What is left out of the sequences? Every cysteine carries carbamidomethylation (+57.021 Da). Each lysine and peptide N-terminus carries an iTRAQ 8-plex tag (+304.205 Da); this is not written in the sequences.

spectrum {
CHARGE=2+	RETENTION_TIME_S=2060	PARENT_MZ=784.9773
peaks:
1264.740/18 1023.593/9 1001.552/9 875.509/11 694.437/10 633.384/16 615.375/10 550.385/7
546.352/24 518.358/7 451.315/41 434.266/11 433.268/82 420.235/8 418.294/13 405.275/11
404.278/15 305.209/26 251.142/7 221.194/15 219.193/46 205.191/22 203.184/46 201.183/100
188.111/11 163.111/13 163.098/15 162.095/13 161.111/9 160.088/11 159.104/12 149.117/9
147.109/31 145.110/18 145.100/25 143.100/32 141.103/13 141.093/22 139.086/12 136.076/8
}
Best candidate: QISLEGSVK
Probability correct: 99%
Molecular formula: C55[13C]14H121N17[15N]2O21 | Calculated mass: 1567.9395 Da | Precursor mass error: +0.4 ppm | Cleavages seen: 6 of 8 | Organism: Homo sapiens | Measured neutral mass: 1567.940 Da | Stretches of unproven order: L4-E5, G6-S7
Identified fragments:
tag ion 305.209
a1 405.275
b1 433.268
y1 451.315
a2 518.358
b2 546.352
y2 550.385
b3-H2O 615.375
b3 633.384
y4 694.437
b5 875.509
b7-H2O 1001.552
y7 1023.593

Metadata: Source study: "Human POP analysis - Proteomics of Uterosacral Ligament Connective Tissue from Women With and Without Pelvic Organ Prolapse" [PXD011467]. Sample from Homo sapiens. Conditions of this sample: material: uterosacral ligament connective tissue. Protease: trypsin. The experiment used Q Exactive as its mass spectrometer.